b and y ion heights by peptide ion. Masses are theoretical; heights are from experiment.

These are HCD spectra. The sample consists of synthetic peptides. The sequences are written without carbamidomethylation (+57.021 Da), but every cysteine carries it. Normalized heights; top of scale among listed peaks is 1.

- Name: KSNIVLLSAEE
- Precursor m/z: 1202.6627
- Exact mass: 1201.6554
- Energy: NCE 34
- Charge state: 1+
ProductMz Abund Annotation
216.1343 0.05 b2
277.1030 0.02 y2
330.1772 0.14 b3
348.1401 0.01 y3
435.1722 0.04 y4
443.2613 0.54 b4
542.3297 0.96 b5
548.2562 0.03 y5
655.4138 1.00 b6
661.3403 0.04 y6
768.4978 0.79 b7
855.5298 0.30 b8
926.5670 0.22 b9
1055.6095 0.17 b10
//

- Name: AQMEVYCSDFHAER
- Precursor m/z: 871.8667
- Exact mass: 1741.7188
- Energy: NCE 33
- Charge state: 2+
ProductMz Abund Annotation
175.1190 0.12 y1
200.1030 0.77 b2
304.1616 0.06 y2
331.1435 0.20 b3
375.1987 0.15 y3
431.1961 0.02 y7 2+
460.1860 0.20 b4
511.2114 0.04 y8 2+
512.2576 0.13 y4
559.2545 0.07 b5
592.7431 0.09 y9 2+
642.2773 0.07 y10 2+
659.3260 0.39 y5
706.7986 0.03 y11 2+
722.3178 0.02 b6
772.3188 0.06 y12 2+
774.3529 0.09 y6
861.3849 0.27 y7
1021.4156 0.55 y8
1084.4073 0.02 b9
1184.4789 1.00 y9
1283.5474 0.42 y10
1412.5900 0.30 y11
1543.6304 0.29 y12
//

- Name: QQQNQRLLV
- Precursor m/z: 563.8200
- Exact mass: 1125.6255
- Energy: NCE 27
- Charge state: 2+
ProductMz Abund Annotation
118.0863 0.21 y1
231.1703 0.42 y2
257.1244 0.38 b2
385.1830 0.08 b3
392.1964 0.12 b6 2+
435.7614 0.08 y7 2+
448.7385 0.58 b7 2+
499.7907 0.08 y8 2+
500.3555 0.38 y4
505.2805 0.67 b8 2+
628.4141 0.29 y5
742.4570 0.67 y6
783.3856 0.04 b6
870.5156 1.00 y7
896.4697 0.12 b7
998.5742 0.08 y8
1009.5538 0.04 b8
//

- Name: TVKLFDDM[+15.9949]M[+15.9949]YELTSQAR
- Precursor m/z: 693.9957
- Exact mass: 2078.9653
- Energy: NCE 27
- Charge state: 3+
ProductMz Abund Annotation
175.1190 0.08 y1
201.1234 0.21 b2
246.1561 0.10 y2
281.6508 0.02 y5 2+
329.2183 0.06 b3
338.1928 0.02 y6 2+
374.2146 0.09 y3
442.3024 0.14 b4
461.2467 0.45 y4
483.7337 0.16 b8 2+
484.2458 0.10 y8 2+
557.2514 0.20 b9 2+
557.7635 0.14 y9 2+
562.2944 0.92 y5
589.3708 0.11 b5
631.2812 0.03 y10 2+
638.7830 0.05 b10 2+
675.3784 1.00 y6
703.3043 0.17 b11 2+
704.3978 0.08 b6
804.4210 0.77 y7
810.3702 0.02 b13 2+
819.4247 0.11 b7
876.3844 0.08 y14 2+
940.4319 0.23 y15 2+
966.4601 0.15 b8
967.4843 0.38 y8
1113.4955 0.12 b9
1114.5198 0.14 y9
1276.5588 0.02 b10
1405.6014 0.03 b11
//

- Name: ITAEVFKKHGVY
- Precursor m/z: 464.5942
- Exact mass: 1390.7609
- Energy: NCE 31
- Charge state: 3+
ProductMz Abund Annotation
182.0812 0.24 y1
215.1390 0.15 b2
281.1496 0.04 y2
338.1711 0.02 y3
366.2136 0.02 y6 2+
439.7478 0.08 y7 2+
475.2299 0.18 y4
489.2820 0.18 y8 2+
553.8033 0.20 y9 2+
589.3218 0.52 y10 2+
603.3250 0.10 y5
639.8457 1.00 y11 2+
731.4199 0.10 y6
878.4883 0.18 y7
977.5567 0.07 y8
1106.5994 0.04 y9
//

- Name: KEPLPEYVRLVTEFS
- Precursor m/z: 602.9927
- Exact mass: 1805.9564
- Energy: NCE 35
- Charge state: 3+
ProductMz Abund Annotation
106.0499 0.85 y1
253.1183 1.00 y2
258.1448 0.34 b2
283.1708 0.02 b5 2+
355.1976 0.05 b3
468.2816 0.39 b4
483.2086 0.02 y4
556.8086 0.05 b9 2+
613.3506 0.10 b10 2+
662.8848 0.11 b11 2+
694.3770 0.07 b6
713.4086 0.11 b12 2+
777.9299 0.59 b13 2+
851.4622 0.10 y7
//

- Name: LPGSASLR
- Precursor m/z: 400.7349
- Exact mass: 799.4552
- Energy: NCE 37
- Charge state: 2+
ProductMz Abund Annotation
175.1190 0.16 y1
211.1441 0.02 b2
288.2030 0.02 y2
344.1928 0.17 y7 2+
375.2350 0.05 y3
446.2722 0.07 y4
533.3042 0.23 y5
590.3256 1.00 y6
687.3784 0.21 y7
//

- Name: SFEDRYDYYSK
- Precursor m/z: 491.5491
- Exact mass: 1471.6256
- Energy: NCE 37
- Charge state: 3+
ProductMz Abund Annotation
147.1128 0.65 y1
199.1077 0.11 y3 2+
234.1448 1.00 y2
235.1077 0.19 b2
397.2082 0.21 y3
497.7351 0.12 y7 2+
555.2485 0.20 y8 2+
560.2715 0.17 y4
619.7698 0.40 y9 2+
635.2784 0.03 b5
675.2985 0.05 y5
693.3041 0.08 y10 2+
798.3417 0.02 b6
838.3618 0.04 y6
913.3687 0.06 b7
994.4629 0.01 y7
1076.4320 0.03 b8
1239.4952 0.02 b9
//

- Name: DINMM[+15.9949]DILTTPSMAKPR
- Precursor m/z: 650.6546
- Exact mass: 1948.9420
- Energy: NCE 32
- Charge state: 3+
ProductMz Abund Annotation
175.1190 0.04 y1
229.1183 0.30 b2
272.1717 0.14 y2
301.6758 0.01 y5 2+
343.1612 0.23 b3
345.1918 0.03 y6 2+
393.7182 0.48 y7 2+
400.2667 0.06 y3
444.2420 0.14 y8 2+
471.3038 0.10 y4
474.2017 0.04 b4
494.7658 0.08 y9 2+
551.3079 0.17 y10 2+
602.3443 0.09 y5
607.8499 0.07 y11 2+
621.2371 0.09 b5
665.3634 0.12 y12 2+
689.3763 0.15 y6
736.2640 0.04 b6
738.8811 0.20 y13 2+
786.4291 1.00 y7
804.4013 0.10 y14 2+
849.3481 0.03 b7
861.4228 0.15 y15 2+
887.4767 0.31 y8
988.5244 0.55 y9
1101.6085 0.37 y10
1214.6925 0.05 y11
1329.7195 0.07 y12
//

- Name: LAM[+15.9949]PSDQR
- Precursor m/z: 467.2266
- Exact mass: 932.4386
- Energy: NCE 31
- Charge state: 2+
ProductMz Abund Annotation
175.1190 0.04 y1
185.1284 0.20 b2
301.6483 0.07 y5 2+
303.1775 0.49 y2
332.1638 0.09 b3
375.1660 0.11 y6 2+
418.2045 0.02 y3
505.2365 0.05 y4
602.2892 1.00 y5
749.3246 0.12 y6
820.3618 0.05 y7
//

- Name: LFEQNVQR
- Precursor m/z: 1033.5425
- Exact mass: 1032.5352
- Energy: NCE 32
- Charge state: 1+
ProductMz Abund Annotation
175.1190 0.93 y1
261.1598 0.25 b2
303.1775 0.18 y2
390.2024 0.24 b3
402.2459 0.16 y3
516.2889 0.16 y4
518.2609 0.18 b4
632.3038 0.44 b5
644.3475 1.00 y5
731.3723 0.43 b6
773.3900 0.11 y6
//

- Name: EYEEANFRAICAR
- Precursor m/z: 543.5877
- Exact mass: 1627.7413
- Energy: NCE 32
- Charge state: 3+
ProductMz Abund Annotation
175.1190 0.11 y1
293.1132 0.04 b2
373.7081 0.06 y6 2+
406.1867 0.07 y3
447.2423 0.13 y7 2+
504.2638 0.28 y8 2+
519.2708 0.04 y4
539.7823 0.83 y9 2+
590.3079 0.14 y5
604.3036 0.94 y10 2+
668.8250 1.00 y11 2+
750.3566 0.11 y12 2+
//

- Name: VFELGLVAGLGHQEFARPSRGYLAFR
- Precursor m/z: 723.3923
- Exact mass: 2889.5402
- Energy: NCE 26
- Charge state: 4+
ProductMz Abund Annotation
175.1190 0.03 y1
247.1441 0.32 b2
376.1867 0.29 b3
489.2708 0.06 b4
546.2922 0.06 b5
612.3202 0.04 y15 3+
631.3273 0.09 y16 3+
659.3763 0.07 b6
669.0220 0.04 y17 3+
688.0292 0.41 y18 3+
711.7082 0.61 y19 3+
720.8966 0.01 y12 2+
744.7310 0.54 y20 3+
758.4447 0.03 b7
782.4257 0.25 y21 3+
795.7536 0.03 b22 3+
801.4329 1.00 y22 3+
829.4818 0.01 b8
833.4483 0.01 b23 3+
839.1276 0.46 y23 3+
882.1417 0.74 y24 3+
931.1646 0.16 y25 3+
//

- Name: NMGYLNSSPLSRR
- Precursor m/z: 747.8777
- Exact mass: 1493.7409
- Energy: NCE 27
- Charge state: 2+
ProductMz Abund Annotation
175.1190 1.00 y1
246.0907 0.66 b2
303.1122 0.71 b3
466.1755 0.58 b4
515.2936 0.09 y9 2+
579.2595 0.16 b5
596.8253 0.12 y10 2+
625.3360 0.42 y11 2+
628.3889 0.32 y5
690.8563 0.53 y12 2+
780.3345 0.12 b7
802.4530 0.13 y7
916.4959 0.09 y8
1029.5800 0.12 y9
1320.6365 0.40 b12
//